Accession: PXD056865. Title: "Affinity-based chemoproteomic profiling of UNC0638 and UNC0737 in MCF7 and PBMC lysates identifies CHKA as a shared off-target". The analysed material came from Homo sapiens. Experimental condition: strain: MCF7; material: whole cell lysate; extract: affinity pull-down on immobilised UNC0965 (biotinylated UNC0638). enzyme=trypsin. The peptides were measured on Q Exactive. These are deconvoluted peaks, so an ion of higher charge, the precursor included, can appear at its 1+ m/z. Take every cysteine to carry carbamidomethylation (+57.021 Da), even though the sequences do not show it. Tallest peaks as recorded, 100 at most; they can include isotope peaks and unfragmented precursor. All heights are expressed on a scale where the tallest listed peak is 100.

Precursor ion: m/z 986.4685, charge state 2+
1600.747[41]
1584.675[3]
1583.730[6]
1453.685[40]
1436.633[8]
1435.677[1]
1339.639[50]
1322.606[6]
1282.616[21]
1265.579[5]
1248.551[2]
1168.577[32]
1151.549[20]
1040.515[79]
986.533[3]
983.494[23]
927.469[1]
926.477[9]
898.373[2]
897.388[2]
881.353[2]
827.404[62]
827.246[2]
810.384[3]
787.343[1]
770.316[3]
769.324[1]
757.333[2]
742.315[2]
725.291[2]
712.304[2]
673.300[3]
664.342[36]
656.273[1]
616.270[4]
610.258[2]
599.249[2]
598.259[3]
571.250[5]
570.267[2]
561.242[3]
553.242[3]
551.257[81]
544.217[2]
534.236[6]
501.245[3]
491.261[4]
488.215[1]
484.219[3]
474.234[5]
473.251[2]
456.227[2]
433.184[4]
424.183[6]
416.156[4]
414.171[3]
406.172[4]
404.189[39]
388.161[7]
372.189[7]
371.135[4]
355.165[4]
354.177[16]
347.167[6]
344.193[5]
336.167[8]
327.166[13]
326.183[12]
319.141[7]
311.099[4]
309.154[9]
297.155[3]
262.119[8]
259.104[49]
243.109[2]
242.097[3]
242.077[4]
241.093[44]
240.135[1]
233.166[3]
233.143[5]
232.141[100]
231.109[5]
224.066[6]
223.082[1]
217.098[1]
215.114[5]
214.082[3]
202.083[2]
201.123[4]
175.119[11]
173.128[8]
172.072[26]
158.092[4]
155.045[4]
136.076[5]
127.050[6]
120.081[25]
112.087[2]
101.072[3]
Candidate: GNSIFNGNQGGVYIFGDGR
How sure: 0.99
Modified residues: none | Chemical formula: C86H126N26O28 | Mass error: -0.5 ppm | Intensity explained: 84% | Cleavages seen: 17 of 18 | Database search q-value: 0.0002 | Organism: Homo sapiens | Order not fixed by the main ion series: G1-N2
Peak assignments: y(1) (175.119) | y(2) (232.141) | y(3) (347.167) | y(4) (404.189) | y(5) (551.257) | y(6) (664.342) | y(7) (827.404) | y(8) (926.477) | y(9) (983.494) | y(10) (1040.515) | y(11) (1168.577) | y(12) (1282.616) | y(13) (1339.639) | y(14) (1453.685) | y(15) (1600.747) | b(2) (172.072) | b(3) (259.104) | b(4) (372.189) | y(1)-NH3 (158.092) | y(2)-NH3 (215.114) | y(5)-NH3 (534.236) | y(7)-NH3 (810.384) | y(11)-NH3 (1151.549) | y(13)-NH3 (1322.606) | y(14)-H2O (1435.677) | y(15)-NH3 (1583.730) | b(2)-NH3 (155.045) | b(3)-H2O (241.093) | b(3)-NH3 (242.077) | b(4)-H2O (354.177) | b(4)-NH3 (355.165) | b(5)-H2O (501.245) | b(6)-NH3 (616.270) | b(7)-NH3 (673.300) | b(8)-NH3 (787.343) | a(3) (231.109) | a(4) (344.193) | internal-SI-CO (173.128) | internal-SI (201.123) | internal-NS (202.083) | internal-NQ (243.109) | internal-FN (262.119) | internal-FNG (319.141) | internal-NGNQ (414.171) | internal-FNGN (433.184) | immonium Q (101.072) | immonium R-NH3 (112.087) | immonium F (120.081) | immonium Y (136.076) | y(2) 13C (233.143) | b(3)-H2O 13C (242.097)